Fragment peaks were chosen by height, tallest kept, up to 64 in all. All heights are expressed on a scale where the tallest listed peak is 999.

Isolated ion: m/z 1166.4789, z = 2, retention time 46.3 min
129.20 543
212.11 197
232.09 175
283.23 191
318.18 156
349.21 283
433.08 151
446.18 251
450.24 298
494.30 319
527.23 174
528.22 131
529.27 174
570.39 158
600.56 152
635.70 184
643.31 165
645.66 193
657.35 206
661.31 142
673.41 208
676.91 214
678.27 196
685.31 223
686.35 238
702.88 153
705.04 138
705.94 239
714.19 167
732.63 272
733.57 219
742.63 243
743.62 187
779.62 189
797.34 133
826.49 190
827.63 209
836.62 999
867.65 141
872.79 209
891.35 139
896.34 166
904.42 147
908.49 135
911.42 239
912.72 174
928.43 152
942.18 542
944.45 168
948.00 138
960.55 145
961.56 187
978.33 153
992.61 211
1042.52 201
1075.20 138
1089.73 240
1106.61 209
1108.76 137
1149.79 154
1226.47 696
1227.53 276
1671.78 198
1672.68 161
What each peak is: [(232.09, "y2+"), (349.21, "b3+"), (450.24, "b4+"), (494.30, "y4+"), (529.27, "b5-H2O+"), (643.31, "b6-H2O+"), (661.31, "b6+"), (678.27, "y6-H2O+ or y12++"), (797.34, "y7+ or b8-H2O+"), (836.62, "y15++"), (911.42, "y8+"), (942.18, "y17++"), (960.55, "b9-H2O+"), (961.56, "b9-NH3+"), (978.33, "b9+"), (992.61, "y18++"), (1042.52, "y9+"), (1106.61, "b10+"), (1226.47, "y11+"), (1227.53, "y11+ M+1"), (1671.78, "y15+"), (1672.68, "y15+ M+1")]
Best match: NSM(+15.99)TPNPGYQPSMNTSDMMGR
Confidence in the match: 0.99
Lower-ranked matches: none
Molecular formula: C92H146N28O35S4; Precursor mass error: +1.9 ppm; Backbone bonds with an ion: 9 of 20; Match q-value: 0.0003; Order not shown by the fragments: N1-M3, P5-N6, P7-Y9, P11-S12, N14-D17, G20-R21

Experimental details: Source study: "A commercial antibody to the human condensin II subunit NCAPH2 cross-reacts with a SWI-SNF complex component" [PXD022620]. Material from Homo sapiens was analysed. The protein sample was treated with trypsin for digestion. The method of fragmentation was HCD. Low-resolution MS/MS; allow 0.5 m/z on fragment masses.